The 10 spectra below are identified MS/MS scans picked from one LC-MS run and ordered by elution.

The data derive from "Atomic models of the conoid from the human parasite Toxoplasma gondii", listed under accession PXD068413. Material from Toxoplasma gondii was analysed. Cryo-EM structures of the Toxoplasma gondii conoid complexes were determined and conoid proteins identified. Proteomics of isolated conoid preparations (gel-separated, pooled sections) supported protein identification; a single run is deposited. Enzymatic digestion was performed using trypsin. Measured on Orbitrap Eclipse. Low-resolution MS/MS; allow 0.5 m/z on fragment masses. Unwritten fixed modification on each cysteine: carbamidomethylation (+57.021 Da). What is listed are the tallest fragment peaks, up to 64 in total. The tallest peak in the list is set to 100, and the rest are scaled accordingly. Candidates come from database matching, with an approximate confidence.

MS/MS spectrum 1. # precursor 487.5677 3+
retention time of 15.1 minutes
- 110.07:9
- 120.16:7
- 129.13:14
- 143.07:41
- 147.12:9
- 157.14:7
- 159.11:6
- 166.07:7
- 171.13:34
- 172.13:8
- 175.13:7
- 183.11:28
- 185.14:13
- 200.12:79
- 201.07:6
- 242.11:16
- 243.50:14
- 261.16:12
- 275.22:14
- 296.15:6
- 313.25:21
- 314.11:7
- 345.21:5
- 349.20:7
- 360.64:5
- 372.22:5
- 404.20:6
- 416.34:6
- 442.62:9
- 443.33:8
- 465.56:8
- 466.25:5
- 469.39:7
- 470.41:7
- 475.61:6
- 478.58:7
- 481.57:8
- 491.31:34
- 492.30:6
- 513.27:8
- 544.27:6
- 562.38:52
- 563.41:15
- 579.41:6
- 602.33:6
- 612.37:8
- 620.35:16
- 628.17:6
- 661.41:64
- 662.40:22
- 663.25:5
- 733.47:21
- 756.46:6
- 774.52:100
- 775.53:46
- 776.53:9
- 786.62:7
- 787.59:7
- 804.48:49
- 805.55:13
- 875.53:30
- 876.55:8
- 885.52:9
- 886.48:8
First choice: GRDPSVESFHSSR
Est. probability: 90%
Calculated monoisotopic mass: 1459.6804 Da
Share of listed intensity explained: 6%
From protein: Uncharacterized protein (TGME49_292950, A0A125YMU5)
Matched peaks:
- 110.07:9 imm(H)
- 120.16:7 imm(F)
- 129.13:14 none
- 143.07:41 none
- 147.12:9 none
- 157.14:7 y1-18
- 159.11:6 none
- 166.07:7 none
- 171.13:34 none
- 172.13:8 none
- 175.13:7 none
- 183.11:28 none
- 185.14:13 none
- 200.12:79 none
- 201.07:6 none
- 242.11:16 none
- 243.50:14 none
- 261.16:12 none
- 275.22:14 none
- 296.15:6 none
- 313.25:21 none
- 314.11:7 none
- 345.21:5 none
- 349.20:7 y3
- 360.64:5 y6^2+
- 372.22:5 none
- 404.20:6 none
- 416.34:6 none
- 442.62:9 none
- 443.33:8 none
- 465.56:8 none
- 466.25:5 none
- 469.39:7 none
- 470.41:7 none
- 475.61:6 none
- 478.58:7 none
- 481.57:8 p-18^3+
- 491.31:34 none
- 492.30:6 none
- 513.27:8 b5
- 544.27:6 none
- 562.38:52 none
- 563.41:15 none
- 579.41:6 none
- 602.33:6 none
- 612.37:8 b6
- 620.35:16 none
- 628.17:6 none
- 661.41:64 none
- 662.40:22 none
- 663.25:5 none
- 733.47:21 none
- 756.46:6 none
- 774.52:100 none
- 775.53:46 none
- 776.53:9 none
- 786.62:7 none
- 787.59:7 none
- 804.48:49 none
- 805.55:13 none
- 875.53:30 none
- 876.55:8 none
- 885.52:9 none
- 886.48:8 none

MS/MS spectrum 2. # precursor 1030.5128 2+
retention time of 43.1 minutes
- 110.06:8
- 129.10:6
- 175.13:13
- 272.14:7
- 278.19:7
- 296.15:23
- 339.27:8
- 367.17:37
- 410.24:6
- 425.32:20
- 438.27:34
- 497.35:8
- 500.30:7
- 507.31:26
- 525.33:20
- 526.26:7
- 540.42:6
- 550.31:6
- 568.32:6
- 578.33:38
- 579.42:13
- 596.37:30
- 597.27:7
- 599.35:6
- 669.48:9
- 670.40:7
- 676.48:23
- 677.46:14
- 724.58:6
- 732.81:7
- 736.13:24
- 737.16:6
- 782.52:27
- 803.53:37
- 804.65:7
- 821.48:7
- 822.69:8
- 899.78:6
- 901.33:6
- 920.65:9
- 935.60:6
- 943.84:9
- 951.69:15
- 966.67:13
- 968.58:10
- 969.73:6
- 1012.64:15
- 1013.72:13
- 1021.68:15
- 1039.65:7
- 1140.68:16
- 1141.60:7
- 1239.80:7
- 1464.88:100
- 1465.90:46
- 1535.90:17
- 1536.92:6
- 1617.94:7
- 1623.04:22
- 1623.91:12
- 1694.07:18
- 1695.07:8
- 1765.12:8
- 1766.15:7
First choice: ASHAASAPQVTAADIEDLHR
Est. probability: 99%
Calculated monoisotopic mass: 2059.0083 Da
Share of listed intensity explained: 79%
From protein: IMC sub-compartment protein ISP1 (ISP1, A0A125YZB4)
Matched peaks:
- 110.06:8 imm(H)
- 129.10:6 none
- 175.13:13 y1
- 272.14:7 none
- 278.19:7 b3-18
- 296.15:23 b3
- 339.27:8 a4
- 367.17:37 b4
- 410.24:6 a5
- 425.32:20 y3
- 438.27:34 b5
- 497.35:8 a6
- 500.30:7 none
- 507.31:26 b6-18
- 525.33:20 b6
- 526.26:7 b6 M+1
- 540.42:6 y4
- 550.31:6 none
- 568.32:6 a7
- 578.33:38 b7-18
- 579.42:13 b7-18 M+1
- 596.37:30 b7
- 597.27:7 b7 M+1
- 599.35:6 none
- 669.48:9 y5
- 670.40:7 none
- 676.48:23 none
- 677.46:14 none
- 724.58:6 none
- 732.81:7 none
- 736.13:24 none
- 737.16:6 none
- 782.52:27 y6
- 803.53:37 b9-18
- 804.65:7 b9-18 M+1
- 821.48:7 b9
- 822.69:8 none
- 899.78:6 none
- 901.33:6 none
- 920.65:9 b10
- 935.60:6 none
- 943.84:9 b19^2+
- 951.69:15 y18^2+
- 966.67:13 none
- 968.58:10 y8
- 969.73:6 y8 M+1
- 1012.64:15 none
- 1013.72:13 none
- 1021.68:15 none
- 1039.65:7 y9
- 1140.68:16 y10
- 1141.60:7 y10 M+1
- 1239.80:7 y11
- 1464.88:100 y13
- 1465.90:46 y13 M+1
- 1535.90:17 y14
- 1536.92:6 y14 M+1
- 1617.94:7 b17-18
- 1623.04:22 y15
- 1623.91:12 y15 M+1
- 1694.07:18 y16
- 1695.07:8 y16 M+1
- 1765.12:8 y17
- 1766.15:7 y17 M+1

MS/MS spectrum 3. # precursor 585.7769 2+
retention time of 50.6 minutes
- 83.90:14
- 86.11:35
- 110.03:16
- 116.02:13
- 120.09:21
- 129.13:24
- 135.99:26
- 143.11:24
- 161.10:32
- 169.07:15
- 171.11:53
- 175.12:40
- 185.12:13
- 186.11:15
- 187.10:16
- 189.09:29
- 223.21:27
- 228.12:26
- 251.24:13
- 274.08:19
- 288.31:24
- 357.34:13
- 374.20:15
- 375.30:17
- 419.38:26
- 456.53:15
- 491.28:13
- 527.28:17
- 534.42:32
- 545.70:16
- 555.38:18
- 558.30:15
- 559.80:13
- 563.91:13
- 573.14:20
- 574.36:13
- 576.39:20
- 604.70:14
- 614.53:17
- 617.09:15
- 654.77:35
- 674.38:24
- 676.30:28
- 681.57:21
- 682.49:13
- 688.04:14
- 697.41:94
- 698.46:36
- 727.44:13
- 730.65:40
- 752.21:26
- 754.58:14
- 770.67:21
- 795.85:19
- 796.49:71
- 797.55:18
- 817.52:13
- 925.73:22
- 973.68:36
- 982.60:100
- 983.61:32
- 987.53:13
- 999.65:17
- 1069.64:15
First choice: TSGEVYDMLR
Est. probability: 99%
Calculated monoisotopic mass: 1169.5387 Da
Share of listed intensity explained: 49%
From protein: Uncharacterized protein (TGME49_307020, A0A125YMY2)
Matched peaks:
- 83.90:14 none
- 86.11:35 imm(L/I)
- 110.03:16 none
- 116.02:13 none
- 120.09:21 none
- 129.13:24 none
- 135.99:26 imm(Y)
- 143.11:24 none
- 161.10:32 a2
- 169.07:15 none
- 171.11:53 b2-18
- 175.12:40 y1
- 185.12:13 none
- 186.11:15 none
- 187.10:16 none
- 189.09:29 b2
- 223.21:27 none
- 228.12:26 b3-18
- 251.24:13 none
- 274.08:19 none
- 288.31:24 y2
- 357.34:13 b4-18
- 374.20:15 none
- 375.30:17 b4
- 419.38:26 y3
- 456.53:15 none
- 491.28:13 none
- 527.28:17 none
- 534.42:32 y4
- 545.70:16 none
- 555.38:18 none
- 558.30:15 none
- 559.80:13 none
- 563.91:13 none
- 573.14:20 none
- 574.36:13 none
- 576.39:20 none
- 604.70:14 none
- 614.53:17 none
- 617.09:15 none
- 654.77:35 none
- 674.38:24 none
- 676.30:28 none
- 681.57:21 none
- 682.49:13 none
- 688.04:14 none
- 697.41:94 y5
- 698.46:36 y5 M+1
- 727.44:13 none
- 730.65:40 none
- 752.21:26 b7
- 754.58:14 none
- 770.67:21 none
- 795.85:19 none
- 796.49:71 y6
- 797.55:18 y6 M+1
- 817.52:13 none
- 925.73:22 y7
- 973.68:36 none
- 982.60:100 y8
- 983.61:32 y8 M+1
- 987.53:13 none
- 999.65:17 none
- 1069.64:15 y9

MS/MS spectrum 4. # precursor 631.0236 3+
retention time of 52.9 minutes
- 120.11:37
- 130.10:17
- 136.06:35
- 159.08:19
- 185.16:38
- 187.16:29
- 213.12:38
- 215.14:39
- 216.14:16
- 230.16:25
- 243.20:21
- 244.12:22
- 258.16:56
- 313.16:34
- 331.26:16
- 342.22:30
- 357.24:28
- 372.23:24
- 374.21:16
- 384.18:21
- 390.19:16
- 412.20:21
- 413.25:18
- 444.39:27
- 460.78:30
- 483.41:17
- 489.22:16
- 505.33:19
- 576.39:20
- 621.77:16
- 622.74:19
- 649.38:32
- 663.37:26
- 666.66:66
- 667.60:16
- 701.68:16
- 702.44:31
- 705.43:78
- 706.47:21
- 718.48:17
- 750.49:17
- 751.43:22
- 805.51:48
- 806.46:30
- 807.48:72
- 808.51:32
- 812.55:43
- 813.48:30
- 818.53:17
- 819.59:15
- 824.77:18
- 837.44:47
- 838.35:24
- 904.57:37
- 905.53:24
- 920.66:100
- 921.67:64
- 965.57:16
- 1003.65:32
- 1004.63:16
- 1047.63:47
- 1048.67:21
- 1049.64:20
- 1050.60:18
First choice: ELFVAPSQVPGAAAHLRK
Est. probability: 90%
Calculated monoisotopic mass: 1890.0476 Da
Share of listed intensity explained: 29%
From protein: Rhoptry protein ROP14 (ROP14, A0A125YXB1)
Matched peaks:
- 120.11:37 imm(F)
- 130.10:17 y1-17
- 136.06:35 none
- 159.08:19 none
- 185.16:38 none
- 187.16:29 none
- 213.12:38 none
- 215.14:39 a2
- 216.14:16 none
- 230.16:25 none
- 243.20:21 b2
- 244.12:22 none
- 258.16:56 none
- 313.16:34 none
- 331.26:16 none
- 342.22:30 none
- 357.24:28 none
- 372.23:24 b3-18
- 374.21:16 none
- 384.18:21 none
- 390.19:16 b3
- 412.20:21 y8^2+ or y12^3+
- 413.25:18 none
- 444.39:27 none
- 460.78:30 y9^2+
- 483.41:17 none
- 489.22:16 b4
- 505.33:19 none
- 576.39:20 none
- 621.77:16 none
- 622.74:19 none
- 649.38:32 none
- 663.37:26 none
- 666.66:66 y13^2+
- 667.60:16 none
- 701.68:16 none
- 702.44:31 none
- 705.43:78 none
- 706.47:21 none
- 718.48:17 none
- 750.49:17 none
- 751.43:22 y15^2+
- 805.51:48 y8-18
- 806.46:30 y8-18 M+1
- 807.48:72 none
- 808.51:32 none
- 812.55:43 none
- 813.48:30 none
- 818.53:17 none
- 819.59:15 none
- 824.77:18 none
- 837.44:47 none
- 838.35:24 none
- 904.57:37 none
- 905.53:24 none
- 920.66:100 y9
- 921.67:64 y9 M+1
- 965.57:16 none
- 1003.65:32 none
- 1004.63:16 none
- 1047.63:47 none
- 1048.67:21 none
- 1049.64:20 none
- 1050.60:18 none

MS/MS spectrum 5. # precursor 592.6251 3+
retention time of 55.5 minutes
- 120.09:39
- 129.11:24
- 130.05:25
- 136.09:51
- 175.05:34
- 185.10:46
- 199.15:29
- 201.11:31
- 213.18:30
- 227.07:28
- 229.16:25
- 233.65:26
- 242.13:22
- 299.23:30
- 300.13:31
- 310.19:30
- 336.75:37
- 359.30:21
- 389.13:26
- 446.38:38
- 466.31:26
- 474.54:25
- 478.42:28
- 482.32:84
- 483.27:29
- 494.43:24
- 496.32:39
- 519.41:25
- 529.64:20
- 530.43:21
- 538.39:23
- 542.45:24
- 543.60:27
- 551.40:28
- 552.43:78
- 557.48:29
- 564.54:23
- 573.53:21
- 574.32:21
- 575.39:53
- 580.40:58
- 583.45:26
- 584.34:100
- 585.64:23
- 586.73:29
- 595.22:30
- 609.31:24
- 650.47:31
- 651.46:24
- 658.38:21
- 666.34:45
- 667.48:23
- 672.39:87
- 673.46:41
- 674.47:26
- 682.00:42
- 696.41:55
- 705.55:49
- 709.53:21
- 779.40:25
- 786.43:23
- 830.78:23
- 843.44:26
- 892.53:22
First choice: LDALSFQSQNPESPSR
Est. probability: 99%
Calculated monoisotopic mass: 1774.8486 Da
Share of listed intensity explained: 29%
From protein: Uncharacterized protein (TGME49_307020, A0A125YMY2)
Matched peaks:
- 120.09:39 imm(F)
- 129.11:24 none
- 130.05:25 none
- 136.09:51 none
- 175.05:34 y1
- 185.10:46 none
- 199.15:29 none
- 201.11:31 a2
- 213.18:30 none
- 227.07:28 none
- 229.16:25 b2
- 233.65:26 none
- 242.13:22 none
- 299.23:30 none
- 300.13:31 b3
- 310.19:30 none
- 336.75:37 y6^2+
- 359.30:21 y3
- 389.13:26 none
- 446.38:38 y4
- 466.31:26 none
- 474.54:25 none
- 478.42:28 none
- 482.32:84 b5-18
- 483.27:29 b5-18 M+1
- 494.43:24 none
- 496.32:39 none
- 519.41:25 none
- 529.64:20 none
- 530.43:21 none
- 538.39:23 none
- 542.45:24 none
- 543.60:27 none
- 551.40:28 none
- 552.43:78 none
- 557.48:29 none
- 564.54:23 none
- 573.53:21 none
- 574.32:21 none
- 575.39:53 y5
- 580.40:58 none
- 583.45:26 none
- 584.34:100 none
- 585.64:23 none
- 586.73:29 p-18^3+
- 595.22:30 none
- 609.31:24 none
- 650.47:31 none
- 651.46:24 none
- 658.38:21 none
- 666.34:45 none
- 667.48:23 none
- 672.39:87 y6
- 673.46:41 y6 M+1
- 674.47:26 none
- 682.00:42 none
- 696.41:55 none
- 705.55:49 none
- 709.53:21 b13^2+
- 779.40:25 none
- 786.43:23 y7
- 830.78:23 none
- 843.44:26 none
- 892.53:22 none

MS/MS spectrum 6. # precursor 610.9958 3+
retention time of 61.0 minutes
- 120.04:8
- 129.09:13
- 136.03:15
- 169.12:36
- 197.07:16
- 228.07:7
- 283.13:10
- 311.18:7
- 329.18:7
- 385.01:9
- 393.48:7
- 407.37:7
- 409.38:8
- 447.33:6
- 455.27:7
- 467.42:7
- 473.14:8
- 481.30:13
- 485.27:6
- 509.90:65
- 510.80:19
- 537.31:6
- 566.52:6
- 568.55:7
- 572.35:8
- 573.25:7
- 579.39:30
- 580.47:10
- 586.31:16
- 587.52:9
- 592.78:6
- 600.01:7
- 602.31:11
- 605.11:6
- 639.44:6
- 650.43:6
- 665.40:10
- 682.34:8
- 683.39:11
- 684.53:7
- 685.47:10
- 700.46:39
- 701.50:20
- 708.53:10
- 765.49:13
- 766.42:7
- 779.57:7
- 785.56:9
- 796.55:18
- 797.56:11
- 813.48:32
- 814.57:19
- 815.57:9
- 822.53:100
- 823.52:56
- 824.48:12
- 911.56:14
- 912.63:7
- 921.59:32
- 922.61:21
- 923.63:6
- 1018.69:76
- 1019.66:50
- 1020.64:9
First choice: GAKDTLNIPVGGEGLYAR
Est. probability: 99%
Calculated monoisotopic mass: 1829.9636 Da
Share of listed intensity explained: 69%
From protein: Transmembrane protein (TGME49_229920, A0A125YS26)
Matched peaks:
- 120.04:8 none
- 129.09:13 b2 or b3^2+
- 136.03:15 imm(Y)
- 169.12:36 none
- 197.07:16 none
- 228.07:7 none
- 283.13:10 none
- 311.18:7 none
- 329.18:7 none
- 385.01:9 none
- 393.48:7 none
- 407.37:7 b8^2+
- 409.38:8 y3
- 447.33:6 none
- 455.27:7 b5-18
- 467.42:7 none
- 473.14:8 none
- 481.30:13 none
- 485.27:6 none
- 509.90:65 y10^2+
- 510.80:19 none
- 537.31:6 none
- 566.52:6 y11^2+
- 568.55:7 none
- 572.35:8 none
- 573.25:7 none
- 579.39:30 y5
- 580.47:10 y5 M+1
- 586.31:16 b6
- 587.52:9 none
- 592.78:6 none
- 600.01:7 none
- 602.31:11 none
- 605.11:6 p-18^3+
- 639.44:6 none
- 650.43:6 none
- 665.40:10 none
- 682.34:8 b7-18
- 683.39:11 b7-17
- 684.53:7 b7-17 M+1
- 685.47:10 none
- 700.46:39 b7
- 701.50:20 b7 M+1
- 708.53:10 y6
- 765.49:13 y7
- 766.42:7 y7 M+1
- 779.57:7 none
- 785.56:9 a8
- 796.55:18 b8-17
- 797.56:11 b8-17 M+1
- 813.48:32 b8
- 814.57:19 b8 M+1
- 815.57:9 none
- 822.53:100 y8
- 823.52:56 y8 M+1
- 824.48:12 none
- 911.56:14 none
- 912.63:7 none
- 921.59:32 y9
- 922.61:21 y9 M+1
- 923.63:6 none
- 1018.69:76 y10
- 1019.66:50 y10 M+1
- 1020.64:9 none

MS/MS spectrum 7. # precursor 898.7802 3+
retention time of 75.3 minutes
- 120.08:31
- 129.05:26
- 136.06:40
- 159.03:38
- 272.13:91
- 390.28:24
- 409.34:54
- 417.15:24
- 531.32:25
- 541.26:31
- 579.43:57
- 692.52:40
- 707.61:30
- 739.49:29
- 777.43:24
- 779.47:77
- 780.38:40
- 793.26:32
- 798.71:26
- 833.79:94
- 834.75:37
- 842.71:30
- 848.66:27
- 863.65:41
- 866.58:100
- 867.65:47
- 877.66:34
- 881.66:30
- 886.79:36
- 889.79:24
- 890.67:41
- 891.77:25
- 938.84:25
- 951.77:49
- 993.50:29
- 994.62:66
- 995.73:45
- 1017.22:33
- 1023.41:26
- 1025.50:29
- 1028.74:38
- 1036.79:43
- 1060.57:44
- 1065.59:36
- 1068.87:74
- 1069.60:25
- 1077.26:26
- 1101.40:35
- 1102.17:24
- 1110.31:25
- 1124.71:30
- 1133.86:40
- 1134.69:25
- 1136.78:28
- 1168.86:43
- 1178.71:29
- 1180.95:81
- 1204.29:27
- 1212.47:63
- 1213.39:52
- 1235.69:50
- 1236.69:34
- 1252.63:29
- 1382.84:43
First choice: TGLSAESFIEKM(+15.99)ENFQSSLGIHPR
Est. probability: 99%
Calculated monoisotopic mass: 2693.3119 Da
Share of listed intensity explained: 40%
From protein: ATP-dependent metallopeptidase HflB subfamily protein (TGME49_202630, S8F993)
Matched peaks:
- 120.08:31 imm(F)
- 129.05:26 none
- 136.06:40 none
- 159.03:38 b2
- 272.13:91 y2 or b3
- 390.28:24 y7^2+
- 409.34:54 y3
- 417.15:24 none
- 531.32:25 a6
- 541.26:31 none
- 579.43:57 y5
- 692.52:40 y6
- 707.61:30 none
- 739.49:29 none
- 777.43:24 b14^2+
- 779.47:77 y7
- 780.38:40 y7 M+1
- 793.26:32 none
- 798.71:26 none
- 833.79:94 none
- 834.75:37 none
- 842.71:30 none
- 848.66:27 none
- 863.65:41 none
- 866.58:100 y8
- 867.65:47 y8 M+1
- 877.66:34 none
- 881.66:30 none
- 886.79:36 none
- 889.79:24 none
- 890.67:41 none
- 891.77:25 none
- 938.84:25 none
- 951.77:49 y16^2+
- 993.50:29 none
- 994.62:66 y9
- 995.73:45 y9 M+1
- 1017.22:33 none
- 1023.41:26 none
- 1025.50:29 y17^2+
- 1028.74:38 none
- 1036.79:43 none
- 1060.57:44 none
- 1065.59:36 none
- 1068.87:74 y18^2+
- 1069.60:25 none
- 1077.26:26 none
- 1101.40:35 none
- 1102.17:24 none
- 1110.31:25 none
- 1124.71:30 none
- 1133.86:40 none
- 1134.69:25 none
- 1136.78:28 none
- 1168.86:43 y20^2+
- 1178.71:29 none
- 1180.95:81 none
- 1204.29:27 none
- 1212.47:63 y21^2+ or b22^2+
- 1213.39:52 none
- 1235.69:50 none
- 1236.69:34 none
- 1252.63:29 none
- 1382.84:43 none

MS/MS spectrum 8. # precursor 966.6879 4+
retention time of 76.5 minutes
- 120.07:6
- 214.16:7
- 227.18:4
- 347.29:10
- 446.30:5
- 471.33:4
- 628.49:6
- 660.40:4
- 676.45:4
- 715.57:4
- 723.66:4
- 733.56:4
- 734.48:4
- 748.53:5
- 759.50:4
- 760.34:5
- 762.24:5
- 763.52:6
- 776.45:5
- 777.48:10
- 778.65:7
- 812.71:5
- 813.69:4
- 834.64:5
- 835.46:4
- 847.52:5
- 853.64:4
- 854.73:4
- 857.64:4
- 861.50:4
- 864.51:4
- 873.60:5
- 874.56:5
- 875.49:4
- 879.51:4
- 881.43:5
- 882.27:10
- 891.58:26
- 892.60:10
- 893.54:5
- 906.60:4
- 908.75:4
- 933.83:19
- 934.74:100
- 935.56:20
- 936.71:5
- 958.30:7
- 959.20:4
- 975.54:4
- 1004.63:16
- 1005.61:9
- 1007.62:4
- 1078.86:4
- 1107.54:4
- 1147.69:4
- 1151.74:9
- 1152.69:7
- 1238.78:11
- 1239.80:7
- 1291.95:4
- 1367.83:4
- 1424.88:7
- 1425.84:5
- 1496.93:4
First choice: VNPSTNYAQTAGGGAGM(+15.99)AGLM(+15.99)GDSGAAGESFINTDDVSLK
Est. probability: 90%
Calculated monoisotopic mass: 3862.7262 Da
Share of listed intensity explained: 34%
From protein: Protein transport protein SEC23 (TGRH88_015680, A0A7J6KC79)
Matched peaks:
- 120.07:6 none
- 214.16:7 b2
- 227.18:4 none
- 347.29:10 y3
- 446.30:5 none
- 471.33:4 a5
- 628.49:6 none
- 660.40:4 none
- 676.45:4 y6
- 715.57:4 none
- 723.66:4 none
- 733.56:4 none
- 734.48:4 none
- 748.53:5 none
- 759.50:4 none
- 760.34:5 none
- 762.24:5 none
- 763.52:6 none
- 776.45:5 b7
- 777.48:10 y7
- 778.65:7 none
- 812.71:5 none
- 813.69:4 none
- 834.64:5 none
- 835.46:4 none
- 847.52:5 b8
- 853.64:4 none
- 854.73:4 none
- 857.64:4 none
- 861.50:4 none
- 864.51:4 none
- 873.60:5 y8-18
- 874.56:5 none
- 875.49:4 none
- 879.51:4 none
- 881.43:5 none
- 882.27:10 none
- 891.58:26 y8
- 892.60:10 y8 M+1
- 893.54:5 none
- 906.60:4 none
- 908.75:4 none
- 933.83:19 none
- 934.74:100 none
- 935.56:20 none
- 936.71:5 none
- 958.30:7 none
- 959.20:4 none
- 975.54:4 b9
- 1004.63:16 y9
- 1005.61:9 y9 M+1
- 1007.62:4 none
- 1078.86:4 none
- 1107.54:4 none
- 1147.69:4 b11
- 1151.74:9 y10
- 1152.69:7 y10 M+1
- 1238.78:11 y11
- 1239.80:7 y11 M+1
- 1291.95:4 none
- 1367.83:4 y12
- 1424.88:7 y13
- 1425.84:5 y13 M+1
- 1496.93:4 none

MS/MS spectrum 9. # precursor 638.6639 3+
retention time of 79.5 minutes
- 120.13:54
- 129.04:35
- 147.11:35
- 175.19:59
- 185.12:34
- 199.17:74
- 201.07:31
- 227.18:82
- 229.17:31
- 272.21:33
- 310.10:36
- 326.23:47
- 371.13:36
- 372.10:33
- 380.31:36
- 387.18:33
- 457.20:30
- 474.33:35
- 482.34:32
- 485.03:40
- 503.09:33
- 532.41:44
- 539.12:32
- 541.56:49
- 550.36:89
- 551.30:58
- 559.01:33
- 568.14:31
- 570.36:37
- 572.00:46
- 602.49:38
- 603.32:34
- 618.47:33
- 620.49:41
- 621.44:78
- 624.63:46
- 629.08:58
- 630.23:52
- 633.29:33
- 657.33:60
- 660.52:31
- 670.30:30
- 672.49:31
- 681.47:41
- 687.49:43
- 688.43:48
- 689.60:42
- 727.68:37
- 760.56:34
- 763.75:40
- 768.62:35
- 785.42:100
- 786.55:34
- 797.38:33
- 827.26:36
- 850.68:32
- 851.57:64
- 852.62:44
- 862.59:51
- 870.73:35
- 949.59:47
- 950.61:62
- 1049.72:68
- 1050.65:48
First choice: SDAAEGQLPFLQSNALPR
Est. probability: 90%
Calculated monoisotopic mass: 1912.9643 Da
Share of listed intensity explained: 16%
From protein: LSU ribosomal protein L18P, putative (TGME49_211870, S8G5C3)
Matched peaks:
- 120.13:54 imm(F)
- 129.04:35 none
- 147.11:35 none
- 175.19:59 y1
- 185.12:34 none
- 199.17:74 none
- 201.07:31 none
- 227.18:82 none
- 229.17:31 none
- 272.21:33 y2
- 310.10:36 none
- 326.23:47 none
- 371.13:36 none
- 372.10:33 none
- 380.31:36 none
- 387.18:33 none
- 457.20:30 none
- 474.33:35 b5
- 482.34:32 none
- 485.03:40 none
- 503.09:33 none
- 532.41:44 none
- 539.12:32 none
- 541.56:49 none
- 550.36:89 none
- 551.30:58 none
- 559.01:33 none
- 568.14:31 none
- 570.36:37 y5
- 572.00:46 y10^2+
- 602.49:38 none
- 603.32:34 none
- 618.47:33 none
- 620.49:41 none
- 621.44:78 none
- 624.63:46 none
- 629.08:58 none
- 630.23:52 none
- 633.29:33 none
- 657.33:60 y6
- 660.52:31 none
- 670.30:30 none
- 672.49:31 none
- 681.47:41 none
- 687.49:43 none
- 688.43:48 none
- 689.60:42 none
- 727.68:37 none
- 760.56:34 none
- 763.75:40 none
- 768.62:35 none
- 785.42:100 y7 or y14^2+
- 786.55:34 none
- 797.38:33 none
- 827.26:36 none
- 850.68:32 none
- 851.57:64 none
- 852.62:44 none
- 862.59:51 none
- 870.73:35 b17^2+
- 949.59:47 none
- 950.61:62 none
- 1049.72:68 none
- 1050.65:48 none

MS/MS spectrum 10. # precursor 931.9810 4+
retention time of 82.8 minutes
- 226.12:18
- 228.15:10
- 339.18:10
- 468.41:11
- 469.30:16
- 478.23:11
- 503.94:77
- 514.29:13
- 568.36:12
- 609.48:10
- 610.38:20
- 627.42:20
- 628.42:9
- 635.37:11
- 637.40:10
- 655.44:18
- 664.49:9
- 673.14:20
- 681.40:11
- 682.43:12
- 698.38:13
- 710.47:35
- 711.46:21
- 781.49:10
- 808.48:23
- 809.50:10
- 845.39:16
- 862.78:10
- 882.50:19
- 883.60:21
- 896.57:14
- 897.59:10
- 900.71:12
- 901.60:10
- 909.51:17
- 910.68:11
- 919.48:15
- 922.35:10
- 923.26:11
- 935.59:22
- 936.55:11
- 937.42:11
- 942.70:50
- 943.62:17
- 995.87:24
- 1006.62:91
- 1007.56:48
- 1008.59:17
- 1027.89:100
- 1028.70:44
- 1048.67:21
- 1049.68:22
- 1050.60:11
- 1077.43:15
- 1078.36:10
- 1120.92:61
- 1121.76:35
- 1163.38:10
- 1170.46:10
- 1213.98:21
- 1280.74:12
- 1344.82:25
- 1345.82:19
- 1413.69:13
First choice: LNSQALATTPAGSSSVSVPSFHAGLPQLPTGSSVVM(+15.99)GR
Est. probability: 90%
Calculated monoisotopic mass: 3723.8890 Da
Share of listed intensity explained: 62%
From protein: Proteophosphoglycan ppg4, related (TGME49_224540, S8F0G0)
Matched peaks:
- 226.12:18 none
- 228.15:10 b2
- 339.18:10 none
- 468.41:11 none
- 469.30:16 none
- 478.23:11 y4
- 503.94:77 y10^2+
- 514.29:13 b5
- 568.36:12 none
- 609.48:10 b6-18
- 610.38:20 b6-17
- 627.42:20 b6
- 628.42:9 b6 M+1
- 635.37:11 none
- 637.40:10 none
- 655.44:18 none
- 664.49:9 y6
- 673.14:20 y13^2+
- 681.40:11 b7-17
- 682.43:12 none
- 698.38:13 b7
- 710.47:35 none
- 711.46:21 none
- 781.49:10 b8-18
- 808.48:23 y8
- 809.50:10 y8 M+1
- 845.39:16 none
- 862.78:10 none
- 882.50:19 b9-18
- 883.60:21 b9-17
- 896.57:14 none
- 897.59:10 none
- 900.71:12 b9
- 901.60:10 none
- 909.51:17 y9
- 910.68:11 y9 M+1
- 919.48:15 none
- 922.35:10 none
- 923.26:11 none
- 935.59:22 y18^2+
- 936.55:11 none
- 937.42:11 none
- 942.70:50 y29^3+
- 943.62:17 none
- 995.87:24 none
- 1006.62:91 y10
- 1007.56:48 y10 M+1
- 1008.59:17 none
- 1027.89:100 y20^2+
- 1028.70:44 none
- 1048.67:21 none
- 1049.68:22 none
- 1050.60:11 none
- 1077.43:15 y21^2+
- 1078.36:10 none
- 1120.92:61 y22^2+
- 1121.76:35 none
- 1163.38:10 none
- 1170.46:10 y23^2+
- 1213.98:21 y24^2+
- 1280.74:12 none
- 1344.82:25 y13
- 1345.82:19 y13 M+1
- 1413.69:13 y29^2+